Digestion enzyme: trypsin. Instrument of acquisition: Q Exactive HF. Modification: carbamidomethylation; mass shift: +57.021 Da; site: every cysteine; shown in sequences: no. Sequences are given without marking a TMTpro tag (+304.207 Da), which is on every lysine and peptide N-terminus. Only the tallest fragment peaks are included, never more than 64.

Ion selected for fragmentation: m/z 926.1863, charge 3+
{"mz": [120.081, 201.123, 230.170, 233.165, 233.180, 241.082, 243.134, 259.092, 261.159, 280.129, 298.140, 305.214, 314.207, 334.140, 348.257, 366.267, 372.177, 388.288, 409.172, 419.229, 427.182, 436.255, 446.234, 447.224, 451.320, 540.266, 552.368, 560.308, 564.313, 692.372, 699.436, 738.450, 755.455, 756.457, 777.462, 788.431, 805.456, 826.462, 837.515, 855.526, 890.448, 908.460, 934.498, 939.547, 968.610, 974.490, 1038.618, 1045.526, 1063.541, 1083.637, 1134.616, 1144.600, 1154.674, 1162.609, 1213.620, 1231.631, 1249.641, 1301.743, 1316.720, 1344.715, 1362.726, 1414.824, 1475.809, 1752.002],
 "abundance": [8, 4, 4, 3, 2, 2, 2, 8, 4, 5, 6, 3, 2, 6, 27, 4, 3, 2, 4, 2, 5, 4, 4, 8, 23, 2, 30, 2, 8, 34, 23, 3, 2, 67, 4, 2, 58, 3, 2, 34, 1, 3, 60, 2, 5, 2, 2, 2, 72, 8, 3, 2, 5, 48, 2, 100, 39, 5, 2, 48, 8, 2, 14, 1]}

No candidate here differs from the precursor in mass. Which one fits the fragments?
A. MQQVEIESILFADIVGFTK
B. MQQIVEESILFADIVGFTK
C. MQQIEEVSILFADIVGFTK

(C)
The matched b and y ions number 17 for A, 18 for B and 20 for C.

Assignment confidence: secure
Peak assignments: 120.081 is imm. F; 201.123 is int. SI; 233.165 is int. LF-CO; 241.082 is int. EE-H2O; 243.134 is int. IE; 259.092 is int. EE; 261.159 is int. LF; 305.214 is tag ion; 314.207 is int. SIL; 334.140 is int. FAD; 372.177 is int. IEE; 436.255 is b1+; 447.224 is int. LFAD; 451.320 is y1+; 552.368 is y2+; 564.313 is b2+; 692.372 is b3+; 699.436 is y3+; 738.450 is y4-H2O+; 755.455 is y11-H2O++; 756.457 is y4+; 777.462 is a4+; 788.431 is b4-NH3+; 805.456 is b4+; 837.515 is y5-H2O+; 855.526 is y5+; 934.498 is b5+; 968.610 is y6+; 1045.526 is b6-H2O+; 1063.541 is b6+; 1083.637 is y7+; 1134.616 is a7+; 1144.600 is b7-H2O+; 1154.674 is y8+; 1162.609 is b7+; 1231.631 is b8-H2O+; 1249.641 is b8+; 1301.743 is y9+; 1344.715 is b9-H2O+; 1362.726 is b9+; 1414.824 is y10+; 1475.809 is b10+